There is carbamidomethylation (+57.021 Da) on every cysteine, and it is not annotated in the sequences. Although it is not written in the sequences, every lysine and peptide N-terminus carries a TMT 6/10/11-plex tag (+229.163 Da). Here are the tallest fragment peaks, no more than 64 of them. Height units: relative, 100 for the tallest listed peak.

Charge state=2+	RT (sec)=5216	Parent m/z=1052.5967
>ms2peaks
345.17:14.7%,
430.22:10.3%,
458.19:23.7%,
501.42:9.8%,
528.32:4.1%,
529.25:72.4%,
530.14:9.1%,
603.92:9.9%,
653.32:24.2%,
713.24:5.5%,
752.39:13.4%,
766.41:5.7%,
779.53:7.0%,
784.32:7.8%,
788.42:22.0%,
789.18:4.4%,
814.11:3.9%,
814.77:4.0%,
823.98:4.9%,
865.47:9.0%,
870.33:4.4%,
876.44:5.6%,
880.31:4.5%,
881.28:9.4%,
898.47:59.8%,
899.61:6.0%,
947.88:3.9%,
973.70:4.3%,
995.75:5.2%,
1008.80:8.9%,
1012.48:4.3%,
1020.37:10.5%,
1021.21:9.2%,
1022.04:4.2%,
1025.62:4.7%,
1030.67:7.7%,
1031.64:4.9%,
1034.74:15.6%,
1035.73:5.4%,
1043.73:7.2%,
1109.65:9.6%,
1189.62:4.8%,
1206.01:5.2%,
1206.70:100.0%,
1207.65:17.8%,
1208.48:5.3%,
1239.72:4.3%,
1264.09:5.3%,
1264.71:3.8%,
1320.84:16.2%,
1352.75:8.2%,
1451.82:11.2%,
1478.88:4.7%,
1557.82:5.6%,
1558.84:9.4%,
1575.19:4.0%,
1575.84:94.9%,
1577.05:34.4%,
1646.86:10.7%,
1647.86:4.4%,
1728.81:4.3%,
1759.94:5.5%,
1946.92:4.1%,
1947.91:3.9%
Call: DLAPGTNPPFLVYNK (0.99)
Molecular formula: C93[13C]8H156N20[15N]2O26
Monoisotopic mass: 2103.1770 Da
Error: +0.9 ppm
Matched intensity: 77%
Cleavages seen: 12 of 14
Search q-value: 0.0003
Taxon: Homo sapiens
Annotated peaks:
345.17,b1
430.22,a2
458.19,b2
501.42,a3
529.25,b3
530.14,b3 M+1
603.92,y8++
653.32,y3
752.39,y4
766.41,b6-H2O
779.53,y12-H2O++
784.32,b6
788.42,y12++
823.98,y13++
865.47,y5
881.28,b7-NH3
898.47,b7
899.61,b7 M+1
1012.48,y6
1043.73,p-H2O++
1109.65,y7
1189.62,y8-NH3
1206.70,y8
1207.65,y8 M+1
1239.72,b10
1320.84,y9
1352.75,b11
1451.82,b12
1478.88,y11
1557.82,y12-H2O
1558.84,y12-NH3
1575.84,y12
1646.86,y13
1647.86,y13 M+1
1728.81,b14
1759.94,y14

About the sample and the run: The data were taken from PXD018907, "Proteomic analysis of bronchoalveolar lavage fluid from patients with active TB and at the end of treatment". The biological source of the sample is Homo sapiens. BALF supernatant filtered, concentrated, albumin/IgG depleted, acetone precipitated, FASP trypsin digestion, TMT 10-plex labelling, pooled, C18 StageTip high-pH fractionation (10 fractions); nanoLC C18, Orbitrap Fusion Lumos, positive DDA SPS-MS3. Recorded for this sample: material: bronchoalveolar lavage fluid supernatant; mixed groups: active TB pretreatment and end of treatment in one TMT set; extract: albumin and IgG depleted, C18 StageTip fractionated peptides; fraction: fraction 7. The peptides come from proteins digested with trypsin. Measured on Orbitrap Fusion Lumos (CID). MS2 resolution: low (0.5 m/z tolerance).